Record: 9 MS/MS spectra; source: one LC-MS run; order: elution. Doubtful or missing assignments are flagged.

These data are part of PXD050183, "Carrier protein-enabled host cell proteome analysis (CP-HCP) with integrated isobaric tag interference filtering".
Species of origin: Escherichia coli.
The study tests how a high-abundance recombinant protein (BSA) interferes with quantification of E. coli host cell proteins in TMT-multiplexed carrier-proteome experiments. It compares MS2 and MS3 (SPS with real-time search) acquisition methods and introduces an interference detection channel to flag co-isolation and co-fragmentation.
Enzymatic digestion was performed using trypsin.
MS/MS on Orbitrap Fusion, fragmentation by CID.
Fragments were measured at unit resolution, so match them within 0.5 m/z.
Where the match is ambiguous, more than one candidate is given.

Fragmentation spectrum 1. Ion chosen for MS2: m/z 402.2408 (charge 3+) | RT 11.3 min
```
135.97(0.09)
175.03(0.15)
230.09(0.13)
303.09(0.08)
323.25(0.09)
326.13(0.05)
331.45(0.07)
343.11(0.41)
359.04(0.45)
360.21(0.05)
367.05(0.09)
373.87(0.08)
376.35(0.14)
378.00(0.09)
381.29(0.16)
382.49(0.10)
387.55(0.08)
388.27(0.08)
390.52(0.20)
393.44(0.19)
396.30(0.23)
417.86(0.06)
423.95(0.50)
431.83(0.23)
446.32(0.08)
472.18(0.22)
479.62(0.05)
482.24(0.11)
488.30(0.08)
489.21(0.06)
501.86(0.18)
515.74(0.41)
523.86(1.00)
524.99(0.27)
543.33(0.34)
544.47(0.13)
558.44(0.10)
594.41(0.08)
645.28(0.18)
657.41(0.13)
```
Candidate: (tmt)-EIAYRPAR
Match confidence: 0.99
Next best: none found
Monoisotopic mass: 1203.6927 Da
Backbone bonds with an ion: 5 of 7
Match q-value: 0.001
From protein: Aconitate hydratase A (acnA, P25516)
Residues: 78-85
Ion assignments: imm. Y at 135.97; y1 at 175.03; y3-NH3 at 326.13; y3 at 343.11; b1 at 359.04; b1 iso1 at 360.21; y6^2 at 367.05; precursor-H2O^3 at 396.30; y7^2 at 423.95; b5^2 at 431.83; b2 at 472.18; y4-NH3 at 482.24; b7^2 at 515.74; b3 at 543.33; b3 iso1 at 544.47; y5-NH3 at 645.28

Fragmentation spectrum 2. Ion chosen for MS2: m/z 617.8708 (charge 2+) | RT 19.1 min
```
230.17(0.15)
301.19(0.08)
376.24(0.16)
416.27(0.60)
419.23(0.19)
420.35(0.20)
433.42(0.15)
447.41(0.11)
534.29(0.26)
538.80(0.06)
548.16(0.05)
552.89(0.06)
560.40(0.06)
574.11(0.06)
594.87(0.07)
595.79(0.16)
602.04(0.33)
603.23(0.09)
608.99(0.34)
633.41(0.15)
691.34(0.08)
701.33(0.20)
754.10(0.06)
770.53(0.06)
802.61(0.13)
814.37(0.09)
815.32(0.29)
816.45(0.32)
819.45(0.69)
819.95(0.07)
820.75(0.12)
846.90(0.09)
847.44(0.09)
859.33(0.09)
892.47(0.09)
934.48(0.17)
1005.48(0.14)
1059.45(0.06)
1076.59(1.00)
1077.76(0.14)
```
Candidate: (tmt)-ADWVTGK(tmt)
Match confidence: 0.99
Next best: none found
Monoisotopic mass: 1233.7123 Da
Backbone bonds with an ion: 6 of 6
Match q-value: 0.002
From protein: Flavodoxin/ferredoxin--NADP reductase (fpr, P28861)
Residues: 2-8
Ion assignments: b1 at 301.19; y1 at 376.24; b2 at 416.27; y2 at 433.42; y3 at 534.29; precursor-H2O^2 at 608.99; y4 at 633.41; b4 at 701.33; y5 at 819.45; b6 at 859.33; y6 at 934.48

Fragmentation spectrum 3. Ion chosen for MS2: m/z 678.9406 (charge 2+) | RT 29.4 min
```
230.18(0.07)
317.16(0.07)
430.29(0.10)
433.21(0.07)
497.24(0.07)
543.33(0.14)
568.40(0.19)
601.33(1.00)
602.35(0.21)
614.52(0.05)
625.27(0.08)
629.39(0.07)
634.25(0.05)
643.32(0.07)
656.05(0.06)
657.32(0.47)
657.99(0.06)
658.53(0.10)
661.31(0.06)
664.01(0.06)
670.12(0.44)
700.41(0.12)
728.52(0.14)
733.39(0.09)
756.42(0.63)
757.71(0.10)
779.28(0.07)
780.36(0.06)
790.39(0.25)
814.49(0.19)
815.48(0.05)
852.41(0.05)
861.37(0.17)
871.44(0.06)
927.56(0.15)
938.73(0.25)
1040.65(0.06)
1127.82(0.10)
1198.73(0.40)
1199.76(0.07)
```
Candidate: (tmt)-SLLNVPAGK(tmt)
Match confidence: 0.99
Next best: none found
Monoisotopic mass: 1355.8542 Da
Backbone bonds with an ion: 6 of 8
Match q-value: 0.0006
From protein: Inorganic pyrophosphatase (ppa, P0A7B0)
Residues: 2-10
Ion assignments: b1 at 317.16; b2 at 430.29; y2 at 433.21; b3 at 543.33; y4 at 601.33; y4 iso1 at 602.35; a4 at 629.39; b4 at 657.32; precursor-H2O^2 at 670.12; y5 at 700.41; a5 at 728.52; b5 at 756.42; y6 at 814.49; y6 iso1 at 815.48; y7 at 927.56; y8 at 1040.65

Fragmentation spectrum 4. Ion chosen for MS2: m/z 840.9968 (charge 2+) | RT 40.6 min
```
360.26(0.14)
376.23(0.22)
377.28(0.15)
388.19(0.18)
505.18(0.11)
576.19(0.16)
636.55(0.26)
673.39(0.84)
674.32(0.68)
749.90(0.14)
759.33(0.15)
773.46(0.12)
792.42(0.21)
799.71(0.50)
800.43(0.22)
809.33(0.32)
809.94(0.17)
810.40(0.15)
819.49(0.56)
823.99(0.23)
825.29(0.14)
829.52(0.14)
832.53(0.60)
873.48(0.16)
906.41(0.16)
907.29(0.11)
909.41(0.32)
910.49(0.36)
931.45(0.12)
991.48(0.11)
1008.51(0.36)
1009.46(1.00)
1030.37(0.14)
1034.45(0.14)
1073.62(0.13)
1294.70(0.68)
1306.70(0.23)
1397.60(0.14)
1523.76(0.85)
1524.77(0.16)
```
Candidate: (tmt)-GTPYGGFVPTVK(tmt)
Match confidence: 0.90
Next best: none found
Monoisotopic mass: 1679.9652 Da
Backbone bonds with an ion: 4 of 11
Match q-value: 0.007
From protein: Altronate dehydratase (uxaA, P42604)
Residues: 417-428
Ion assignments: a2 at 360.26; y1 at 376.23; b2 at 388.19; y4 at 673.39; b7 at 909.41; b8 at 1008.51

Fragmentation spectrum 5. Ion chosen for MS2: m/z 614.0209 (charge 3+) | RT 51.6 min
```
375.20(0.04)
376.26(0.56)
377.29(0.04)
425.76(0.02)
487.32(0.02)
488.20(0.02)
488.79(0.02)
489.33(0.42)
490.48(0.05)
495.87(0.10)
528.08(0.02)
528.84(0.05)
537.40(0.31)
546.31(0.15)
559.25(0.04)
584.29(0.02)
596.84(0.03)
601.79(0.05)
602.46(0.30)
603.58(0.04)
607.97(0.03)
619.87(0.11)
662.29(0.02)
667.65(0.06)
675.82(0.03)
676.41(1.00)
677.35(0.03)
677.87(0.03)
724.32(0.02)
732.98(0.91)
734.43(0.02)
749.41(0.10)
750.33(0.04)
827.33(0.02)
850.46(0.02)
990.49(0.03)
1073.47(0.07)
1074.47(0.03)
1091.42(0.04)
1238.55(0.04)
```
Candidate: (tmt)-NNTPGNYTFILK(tmt)
Match confidence: 0.99
Next best: none found
Monoisotopic mass: 1839.0296 Da
Backbone bonds with an ion: 7 of 11
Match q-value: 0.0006
From protein: Uncharacterized protein YciO (yciO, P0AFR4)
Residues: 91-102
Ion assignments: y4^2 at 375.20; y1 at 376.26; y1 iso1 at 377.29; y5^2 at 425.76; y2 at 489.33; y2 iso1 at 490.48; b7^2 at 495.87; b8-H2O^2 at 537.40; b8^2 at 546.31; b3 at 559.25; y3 at 602.46; y3 iso1 at 603.58; b9^2 at 619.87; b10^2 at 676.41; b11^2 at 732.98; y4 or y11^2 at 749.41; b6 at 827.33; y5 at 850.46; b7 at 990.49; b8-H2O at 1073.47; b8 at 1091.42; b9 at 1238.55

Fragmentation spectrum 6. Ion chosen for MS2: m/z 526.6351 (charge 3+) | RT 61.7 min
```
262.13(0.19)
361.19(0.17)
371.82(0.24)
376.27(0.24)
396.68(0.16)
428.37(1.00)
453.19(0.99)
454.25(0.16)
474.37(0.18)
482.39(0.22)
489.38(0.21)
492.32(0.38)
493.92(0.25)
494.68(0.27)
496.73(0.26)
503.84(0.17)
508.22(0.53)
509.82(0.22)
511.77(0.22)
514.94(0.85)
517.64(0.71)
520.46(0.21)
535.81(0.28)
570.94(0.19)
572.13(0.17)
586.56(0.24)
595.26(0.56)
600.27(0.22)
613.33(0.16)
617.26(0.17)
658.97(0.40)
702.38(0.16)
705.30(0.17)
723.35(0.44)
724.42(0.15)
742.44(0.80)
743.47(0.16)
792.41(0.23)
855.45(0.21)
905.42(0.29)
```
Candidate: (tmt)-AQIAELQSFVSR
Match confidence: 0.99
Next best: none found
Monoisotopic mass: 1576.8776 Da
Backbone bonds with an ion: 8 of 11
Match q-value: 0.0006
From protein: Probable ATP-binding protein YbiT (ybiT, P0A9U5)
Residues: 260-271
Ion assignments: y2 at 262.13; y3 at 361.19; b6^2 at 428.37; y8-H2O^2 at 474.37; b7^2 at 492.32; y4 at 508.22; y9-H2O^2 at 509.82; b8^2 at 535.81; y5 at 595.26; b9-H2O^2 at 600.27; b4 at 613.33; b10^2 at 658.97; b11^2 at 702.38; y6-H2O at 705.30; y6 at 723.35; b5 at 742.44; b5 iso1 at 743.47; b6 at 855.45

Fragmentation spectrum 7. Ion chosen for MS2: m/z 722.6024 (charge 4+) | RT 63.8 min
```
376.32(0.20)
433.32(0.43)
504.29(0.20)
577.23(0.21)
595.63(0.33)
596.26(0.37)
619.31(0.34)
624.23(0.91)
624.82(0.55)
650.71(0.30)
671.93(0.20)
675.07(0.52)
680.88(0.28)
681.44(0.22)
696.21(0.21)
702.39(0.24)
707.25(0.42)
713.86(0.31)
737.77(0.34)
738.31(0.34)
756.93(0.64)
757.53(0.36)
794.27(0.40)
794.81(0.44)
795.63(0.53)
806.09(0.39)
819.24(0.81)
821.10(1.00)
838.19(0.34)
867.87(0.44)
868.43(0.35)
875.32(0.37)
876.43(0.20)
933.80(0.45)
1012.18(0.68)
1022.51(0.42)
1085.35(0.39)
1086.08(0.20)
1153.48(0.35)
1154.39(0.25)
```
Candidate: (tmt)-GTENEDFMFLNLGPNHPSAHGAFR
Match confidence: 0.90
Next best: none found
Monoisotopic mass: 2886.3711 Da
Backbone bonds with an ion: 7 of 23
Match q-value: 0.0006
From protein: NADH-quinone oxidoreductase subunit C/D (nuoC, Q8XCW9)
Residues: 209-232
Ion assignments: y3-NH3 at 376.32; b8^2 at 577.23; y12^2 at 624.23; b9^2 at 650.71; y18^3 or y13-H2O^2 at 671.93; y13^2 at 680.88; y14^2 at 738.31; y15^2 at 794.81; b12^2 at 821.10; y16^2 at 868.43; b6 at 875.32; b6 iso1 at 876.43; y17^2 at 933.80; b7 at 1022.51; b8 at 1153.48; b8 iso1 at 1154.39

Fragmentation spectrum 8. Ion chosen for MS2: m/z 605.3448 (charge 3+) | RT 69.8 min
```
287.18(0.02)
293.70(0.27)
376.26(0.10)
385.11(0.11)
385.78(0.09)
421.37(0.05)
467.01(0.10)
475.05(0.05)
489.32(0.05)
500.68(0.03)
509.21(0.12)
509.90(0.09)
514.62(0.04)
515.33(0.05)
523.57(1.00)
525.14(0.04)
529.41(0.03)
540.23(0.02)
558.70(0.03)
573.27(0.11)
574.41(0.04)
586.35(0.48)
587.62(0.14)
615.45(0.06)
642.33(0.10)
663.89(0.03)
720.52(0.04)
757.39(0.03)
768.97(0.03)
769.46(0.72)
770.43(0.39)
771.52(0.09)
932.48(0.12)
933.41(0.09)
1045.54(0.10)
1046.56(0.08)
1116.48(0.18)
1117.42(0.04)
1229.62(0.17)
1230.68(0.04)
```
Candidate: (tmt)-LLTTC(cam)NIPVPSDVR
Match confidence: 0.60
Next best: none of these, 0.40
Ion assignments: y5^2 at 287.18; y7-H2O^2 at 376.26; y7^2 at 385.11; b6^2 at 467.01; b7^2 at 523.57; a3 at 529.41; y5 at 573.27; y5 iso1 at 574.41; y7 at 769.46; y7 iso1 at 770.43; b6 at 932.48; b6 iso1 at 933.41; b7 at 1045.54; b7 iso1 at 1046.56

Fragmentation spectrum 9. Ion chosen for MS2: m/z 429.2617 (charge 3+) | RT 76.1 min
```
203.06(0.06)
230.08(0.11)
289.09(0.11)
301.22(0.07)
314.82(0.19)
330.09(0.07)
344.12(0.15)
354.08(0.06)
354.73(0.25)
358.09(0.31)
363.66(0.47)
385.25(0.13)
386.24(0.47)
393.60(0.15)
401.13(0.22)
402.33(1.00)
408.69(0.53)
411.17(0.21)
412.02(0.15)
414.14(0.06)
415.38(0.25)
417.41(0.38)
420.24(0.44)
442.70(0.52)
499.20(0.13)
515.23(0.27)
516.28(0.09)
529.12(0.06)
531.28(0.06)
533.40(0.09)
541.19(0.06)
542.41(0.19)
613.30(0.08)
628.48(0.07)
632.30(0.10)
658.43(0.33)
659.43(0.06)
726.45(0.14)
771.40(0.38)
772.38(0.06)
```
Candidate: (tmt)-DALELLINR
Match confidence: 0.99
Next best: none found
Monoisotopic mass: 1284.7604 Da
Backbone bonds with an ion: 5 of 8
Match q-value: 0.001
From protein: Putative NAD(P)H nitroreductase YdjA (ydjA, P0ACY2)
Residues: 2-10
Ion assignments: y2 at 289.09; y5^2 at 314.82; y3-NH3 at 385.25; b5^2 at 386.24; y3 at 402.33; b6^2 at 442.70; b7^2 at 499.20; y4 at 515.23; y4 iso1 at 516.28; b3 at 529.12; y5 at 628.48; b4 at 658.43; b4 iso1 at 659.43; b5 at 771.40; b5 iso1 at 772.38